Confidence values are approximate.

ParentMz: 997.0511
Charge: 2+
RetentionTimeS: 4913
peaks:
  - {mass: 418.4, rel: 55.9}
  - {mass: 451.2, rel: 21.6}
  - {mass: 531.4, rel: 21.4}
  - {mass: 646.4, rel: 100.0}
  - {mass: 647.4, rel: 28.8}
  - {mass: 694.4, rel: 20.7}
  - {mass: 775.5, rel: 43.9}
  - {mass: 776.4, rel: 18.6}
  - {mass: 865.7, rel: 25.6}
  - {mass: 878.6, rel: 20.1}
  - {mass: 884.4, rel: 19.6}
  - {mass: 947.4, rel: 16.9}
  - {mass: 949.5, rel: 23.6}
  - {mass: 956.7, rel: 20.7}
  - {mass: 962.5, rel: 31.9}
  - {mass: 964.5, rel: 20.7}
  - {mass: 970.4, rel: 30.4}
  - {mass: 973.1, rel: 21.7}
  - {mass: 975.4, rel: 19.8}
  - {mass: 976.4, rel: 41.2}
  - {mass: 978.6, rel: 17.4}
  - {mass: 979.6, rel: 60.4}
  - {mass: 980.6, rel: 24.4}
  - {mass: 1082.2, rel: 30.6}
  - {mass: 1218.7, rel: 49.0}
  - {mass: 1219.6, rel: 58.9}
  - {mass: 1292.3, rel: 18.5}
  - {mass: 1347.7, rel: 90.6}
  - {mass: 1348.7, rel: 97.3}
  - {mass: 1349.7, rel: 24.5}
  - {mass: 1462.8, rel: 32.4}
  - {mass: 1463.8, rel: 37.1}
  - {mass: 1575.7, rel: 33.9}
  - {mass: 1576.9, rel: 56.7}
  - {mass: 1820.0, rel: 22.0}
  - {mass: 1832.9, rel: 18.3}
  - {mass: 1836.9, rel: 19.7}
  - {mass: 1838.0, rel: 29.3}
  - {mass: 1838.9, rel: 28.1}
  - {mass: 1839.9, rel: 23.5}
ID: [+304.2071]-IIN[+0.9840]EPTAAAIAYGLDR
Probability: 99%
Modifications: a TMTpro tag on the N-terminus and deamidation on N3
Intensity explained: 42%
Cleavages seen: 7 of 15
Order not shown by the fragments: P5-A7, A9-I10, A11-R16
What each peak is:
m/z 418.4: b1
m/z 531.4: b2
m/z 646.4: b3
m/z 647.4: b3 isotope
m/z 694.4: y6
m/z 775.5: b4
m/z 776.4: b4 isotope
m/z 878.6: y8
m/z 949.5: y9
m/z 1218.7: y12
m/z 1347.7: y13
m/z 1462.8: y14
m/z 1463.8: y14 isotope
m/z 1575.7: y15

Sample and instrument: In terms of species, the sample is from Homo sapiens. Digestion was done with trypsin. The spectra come from Orbitrap Eclipse, and fragmentation was by CID. Fragment masses are of low resolution, good to about 0.5 m/z.